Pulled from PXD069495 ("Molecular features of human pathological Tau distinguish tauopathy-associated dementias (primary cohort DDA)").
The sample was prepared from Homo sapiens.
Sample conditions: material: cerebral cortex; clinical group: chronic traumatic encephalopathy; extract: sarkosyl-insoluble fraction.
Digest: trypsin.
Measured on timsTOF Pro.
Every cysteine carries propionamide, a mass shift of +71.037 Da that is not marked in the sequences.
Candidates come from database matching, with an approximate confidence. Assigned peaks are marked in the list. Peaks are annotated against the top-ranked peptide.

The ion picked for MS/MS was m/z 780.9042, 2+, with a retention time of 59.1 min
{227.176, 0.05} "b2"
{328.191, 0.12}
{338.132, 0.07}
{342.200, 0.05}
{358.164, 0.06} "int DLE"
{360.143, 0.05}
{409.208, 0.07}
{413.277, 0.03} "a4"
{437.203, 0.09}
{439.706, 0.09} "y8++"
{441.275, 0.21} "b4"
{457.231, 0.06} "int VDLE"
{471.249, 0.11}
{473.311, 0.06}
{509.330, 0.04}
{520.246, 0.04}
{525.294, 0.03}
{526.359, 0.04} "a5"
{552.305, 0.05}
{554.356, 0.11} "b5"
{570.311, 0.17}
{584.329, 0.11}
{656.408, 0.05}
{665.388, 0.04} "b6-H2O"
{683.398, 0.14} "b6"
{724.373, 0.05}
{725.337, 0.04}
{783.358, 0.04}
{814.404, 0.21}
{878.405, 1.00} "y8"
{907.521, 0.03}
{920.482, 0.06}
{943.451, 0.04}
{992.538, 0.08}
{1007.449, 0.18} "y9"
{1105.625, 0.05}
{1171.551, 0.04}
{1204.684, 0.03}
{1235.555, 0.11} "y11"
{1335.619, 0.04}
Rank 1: ILVDLEP[+15.9949]GTMDSVR (45%) or ILVDLEPGTM[+15.9949]DSVR (40%)
The site of the modification is ambiguous.
Observed mass: 1559.794 Da